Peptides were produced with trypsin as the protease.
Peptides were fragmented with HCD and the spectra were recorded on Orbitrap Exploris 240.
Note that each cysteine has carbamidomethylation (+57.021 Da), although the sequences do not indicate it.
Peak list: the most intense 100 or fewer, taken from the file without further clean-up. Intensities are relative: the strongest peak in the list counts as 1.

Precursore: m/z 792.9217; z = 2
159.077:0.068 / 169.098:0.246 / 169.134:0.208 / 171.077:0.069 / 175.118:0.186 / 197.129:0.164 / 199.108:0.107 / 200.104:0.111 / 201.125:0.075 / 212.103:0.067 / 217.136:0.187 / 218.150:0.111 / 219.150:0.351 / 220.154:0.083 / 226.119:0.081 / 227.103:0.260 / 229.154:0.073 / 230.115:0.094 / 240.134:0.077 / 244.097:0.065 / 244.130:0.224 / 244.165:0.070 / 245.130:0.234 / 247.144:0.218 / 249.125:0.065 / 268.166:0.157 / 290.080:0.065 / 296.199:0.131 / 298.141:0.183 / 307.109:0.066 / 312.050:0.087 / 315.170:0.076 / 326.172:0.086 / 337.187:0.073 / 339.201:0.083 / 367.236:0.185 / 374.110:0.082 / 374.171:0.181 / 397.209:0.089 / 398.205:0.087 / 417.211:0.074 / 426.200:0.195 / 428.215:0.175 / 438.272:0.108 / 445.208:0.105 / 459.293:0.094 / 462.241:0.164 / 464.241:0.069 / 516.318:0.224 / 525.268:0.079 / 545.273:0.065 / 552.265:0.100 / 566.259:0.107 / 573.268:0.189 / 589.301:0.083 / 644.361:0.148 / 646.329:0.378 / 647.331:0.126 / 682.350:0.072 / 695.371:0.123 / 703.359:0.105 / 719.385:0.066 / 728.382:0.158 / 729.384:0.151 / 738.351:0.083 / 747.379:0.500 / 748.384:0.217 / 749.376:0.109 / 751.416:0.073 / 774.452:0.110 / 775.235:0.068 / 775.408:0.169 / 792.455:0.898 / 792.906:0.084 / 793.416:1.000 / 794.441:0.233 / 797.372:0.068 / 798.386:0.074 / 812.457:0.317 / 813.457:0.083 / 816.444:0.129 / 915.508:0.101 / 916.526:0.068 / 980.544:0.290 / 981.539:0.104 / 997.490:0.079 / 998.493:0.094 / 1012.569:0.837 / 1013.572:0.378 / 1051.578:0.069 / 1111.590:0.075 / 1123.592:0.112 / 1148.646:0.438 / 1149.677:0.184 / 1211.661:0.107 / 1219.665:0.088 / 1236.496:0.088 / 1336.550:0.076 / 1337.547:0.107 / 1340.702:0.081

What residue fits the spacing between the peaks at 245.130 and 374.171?
The match is glutamate (E): gap 129.041, residue mass 129.043.

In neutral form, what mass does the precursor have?
Computed: 1583.829 Da. Method: (m/z − 1.00728) × 2.

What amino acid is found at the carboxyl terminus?
The residue is lysine (K).

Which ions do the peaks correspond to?
1012.569: y9; 1013.572: y9 iso1; 245.130: b2; 426.200: int(PEAQ); 573.268: b5; 217.136: a2; 298.141: int(PEA); 374.171: b3; 428.215: int(DQLA); 816.444: y7; 1123.592: y10-NH3; 218.150: y2; 438.272: int(QPVL); 1211.661: y11; 445.208: b4; 703.359: y6; 915.508: y8; 459.293: y4; 1340.702: y12; 201.125: y2-NH3; 417.211: a4; 719.385: y13++; 545.273: a5

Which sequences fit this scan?
FPEAQPVLEDQLAK, confident, 99%

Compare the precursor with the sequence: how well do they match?
Error +5.9 ppm vs. calculated m/z 792.9170.